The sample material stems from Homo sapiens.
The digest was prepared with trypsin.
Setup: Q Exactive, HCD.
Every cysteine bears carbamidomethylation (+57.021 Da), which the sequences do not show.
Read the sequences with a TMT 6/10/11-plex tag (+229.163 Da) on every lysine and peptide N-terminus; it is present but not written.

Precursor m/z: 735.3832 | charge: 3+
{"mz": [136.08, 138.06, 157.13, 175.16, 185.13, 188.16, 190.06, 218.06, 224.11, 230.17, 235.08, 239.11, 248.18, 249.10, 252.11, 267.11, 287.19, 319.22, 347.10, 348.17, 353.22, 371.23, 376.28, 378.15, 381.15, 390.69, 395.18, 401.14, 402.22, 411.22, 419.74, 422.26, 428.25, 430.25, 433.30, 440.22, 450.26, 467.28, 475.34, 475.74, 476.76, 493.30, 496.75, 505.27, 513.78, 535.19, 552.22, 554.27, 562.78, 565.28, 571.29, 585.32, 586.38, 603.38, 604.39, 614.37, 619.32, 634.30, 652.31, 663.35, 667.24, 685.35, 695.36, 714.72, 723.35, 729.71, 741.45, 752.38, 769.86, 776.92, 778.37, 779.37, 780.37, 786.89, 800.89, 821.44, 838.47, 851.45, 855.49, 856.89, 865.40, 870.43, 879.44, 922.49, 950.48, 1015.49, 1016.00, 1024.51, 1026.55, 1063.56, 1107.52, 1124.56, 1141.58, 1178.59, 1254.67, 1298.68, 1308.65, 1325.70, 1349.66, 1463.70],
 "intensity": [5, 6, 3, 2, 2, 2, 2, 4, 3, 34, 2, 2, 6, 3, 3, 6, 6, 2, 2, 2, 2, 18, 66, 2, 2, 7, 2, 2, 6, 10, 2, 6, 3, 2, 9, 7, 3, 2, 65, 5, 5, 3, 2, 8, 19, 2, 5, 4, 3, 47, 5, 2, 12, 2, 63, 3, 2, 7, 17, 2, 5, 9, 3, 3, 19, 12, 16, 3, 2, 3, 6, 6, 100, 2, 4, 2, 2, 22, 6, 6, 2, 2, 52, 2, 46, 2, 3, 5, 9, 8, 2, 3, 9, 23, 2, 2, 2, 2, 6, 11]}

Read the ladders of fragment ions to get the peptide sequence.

Precursor m/z = 735.3832, charge = 3+, neutral mass = 2203.128 Da.

The y ions, taken from the C-terminus, build up from water plus a proton (19.018):
y1 376.28: +357.26 = K(+229.16)
y2 475.34: +99.06 = V
y3 604.39: +129.05 = E
y4 741.45: +137.06 = H
y5 855.49: +114.04 = N
y7 1026.55: +171.06 = a mass that would fit G + N
y8 1141.58: +115.03 = D
y9 1254.67: +113.09 = L/I
y10 1325.70: +71.03 = A
Going from the last y ion to the whole peptide (MH+): 878.44 = a gap that this step does not resolve

b ladder from the N-terminus, baseline proton = 1.007:
b1 287.19: +286.18 = G with the terminal +229.16
b2 450.26: +163.07 = Y
b3 565.28: +115.02 = D
b4 652.31: +87.03 = S
b5 723.35: +71.04 = A
b6 780.37: +57.02 = G
b7 879.44: +99.07 = V
b8 950.48: +71.04 = A
b9 1063.56: +113.08 = L/I
b10 1178.59: +115.03 = D
b12 1349.66: +171.07 = a mass that would fit G + N
b13 1463.70: +114.04 = N

Together the steps give GYDSAGVALD<gap 171.07>NHEVK, with each open stretch written as its mass. L stands for leucine or isoleucine, which have the same mass.

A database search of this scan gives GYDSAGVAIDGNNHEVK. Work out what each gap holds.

Gap 171.07 -> GN (171.064)
The peptide's calculated mass is 2203.128 Da.

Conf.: confident, 99%
Fragment ions: 136.08 -> imm(Y), 157.13 -> AI-CO internal, 185.13 -> AI internal, 224.11 -> NH-CO internal, 230.17 -> cleaved tag, 239.11 -> HE-CO internal, 249.10 -> HE-H2O internal, 252.11 -> NH internal, 267.11 -> HE internal, 287.19 -> b1, 371.23 -> y4^2, 376.28 -> y1, 381.15 -> NHE internal, 401.14 -> DGNN internal, 419.74 -> y5-NH3^2, 422.26 -> a2, 428.25 -> y5^2, 450.26 -> b2, 475.34 -> y2, 476.76 -> y6-NH3^2, 505.27 -> y7-NH3^2, 513.78 -> y7^2, 562.78 -> y8-NH3^2, 565.28 -> b3, 571.29 -> y8^2, 586.38 -> y3-H2O, 604.39 -> y3, 619.32 -> y9-NH3^2, 634.30 -> b4-H2O, 652.31 -> b4, 663.35 -> y10^2, 695.36 -> a5, 723.35 -> b5, 729.71 -> prec-NH3^3, 741.45 -> y4, 752.38 -> a6, 776.92 -> y13^2, 780.37 -> b6, 800.89 -> b14^2, 838.47 -> y5-NH3, 851.45 -> a7, 855.49 -> y5, 856.89 -> b15-NH3^2, 865.40 -> b15^2, 879.44 -> b7, 922.49 -> a8, 950.48 -> b8, 1026.55 -> y7, 1063.56 -> b9, 1124.56 -> y8-NH3, 1141.58 -> y8, 1178.59 -> b10, 1254.67 -> y9, 1325.70 -> y10, 1349.66 -> b12, 1463.70 -> b13